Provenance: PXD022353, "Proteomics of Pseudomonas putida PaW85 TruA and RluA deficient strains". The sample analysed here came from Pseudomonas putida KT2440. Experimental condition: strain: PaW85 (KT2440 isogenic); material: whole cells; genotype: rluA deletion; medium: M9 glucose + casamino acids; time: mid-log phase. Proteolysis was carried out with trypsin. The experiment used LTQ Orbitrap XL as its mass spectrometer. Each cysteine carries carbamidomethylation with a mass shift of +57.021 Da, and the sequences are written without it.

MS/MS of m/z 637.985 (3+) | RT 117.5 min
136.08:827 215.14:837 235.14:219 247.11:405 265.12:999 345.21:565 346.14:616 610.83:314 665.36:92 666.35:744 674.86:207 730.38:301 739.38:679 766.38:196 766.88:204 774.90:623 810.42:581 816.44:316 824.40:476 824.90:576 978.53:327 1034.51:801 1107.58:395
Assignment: EYAAEQIEGQKTEFIR - near certain, 99%
PTMs: none
Chemical formula: C84H130N22O29
Monoisotopic mass: 1910.9374 Da
Intensity explained: 63%
Bond coverage: 8 of 15
Precursor neutral mass: 1910.933 Da
Annotation: 136.08 is Imm-Y | 265.12 is a2 | 346.14 is b3-H2O | 610.83 is y10^2 | 665.36 is y5 | 666.35 is y11-NH3^2 | 674.86 is y11^2 | 730.38 is y12-H2O^2 | 739.38 is y12^2 | 766.38 is y13-NH3^2 | 766.88 is y13-NH3^2+i | 774.90 is y13^2 | 810.42 is y14^2 | 978.53 is y8 | 1107.58 is y9